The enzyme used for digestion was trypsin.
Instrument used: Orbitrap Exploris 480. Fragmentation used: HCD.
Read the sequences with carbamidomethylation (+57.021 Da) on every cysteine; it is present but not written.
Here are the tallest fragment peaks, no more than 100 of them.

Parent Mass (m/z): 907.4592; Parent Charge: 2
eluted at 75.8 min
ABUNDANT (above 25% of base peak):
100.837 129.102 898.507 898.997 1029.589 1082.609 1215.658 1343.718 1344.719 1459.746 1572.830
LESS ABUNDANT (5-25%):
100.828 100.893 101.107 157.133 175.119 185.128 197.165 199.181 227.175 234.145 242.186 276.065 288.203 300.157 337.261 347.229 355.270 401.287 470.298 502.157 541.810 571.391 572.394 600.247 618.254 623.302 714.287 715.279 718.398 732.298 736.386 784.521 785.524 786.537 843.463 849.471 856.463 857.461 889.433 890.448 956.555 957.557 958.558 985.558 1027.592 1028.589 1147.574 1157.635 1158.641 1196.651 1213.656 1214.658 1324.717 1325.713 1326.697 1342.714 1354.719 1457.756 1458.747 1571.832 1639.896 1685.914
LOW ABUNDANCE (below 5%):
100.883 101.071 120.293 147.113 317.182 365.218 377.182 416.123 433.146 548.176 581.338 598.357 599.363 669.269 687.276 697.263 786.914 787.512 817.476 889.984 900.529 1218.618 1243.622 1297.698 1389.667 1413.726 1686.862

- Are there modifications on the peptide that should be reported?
  No modifications to list.

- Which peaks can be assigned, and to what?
    147.11 y1
  234.15 y2
  347.23 y3
  718.40 y6
  985.56 y9
  1082.61 y10
  541.81 y10++
  1196.65 y11
  1297.70 y12
  1354.72 y13
  185.13 b2
  300.16 b3
  618.25 b6
  732.30 b7
  129.10 y1-H2O
  600.25 b6-H2O
  714.29 b7-H2O
  157.13 a2
  365.22 int(PPAV)
  623.30 int(PPAVEE)
  101.11 K immonium

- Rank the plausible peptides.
  ALDCGTNPPAVEEIISK - fairly high
Apparently also in the isolation window: KLLDQGEAGDNVGLLLR (2+, m/z 906.00): y1 175.12, b2 242.19, y2 288.20, b3 355.27, y3 401.29, b4 470.30, y5 571.39, b5 598.36, y9 956.56, y10 1027.59, y12 1213.66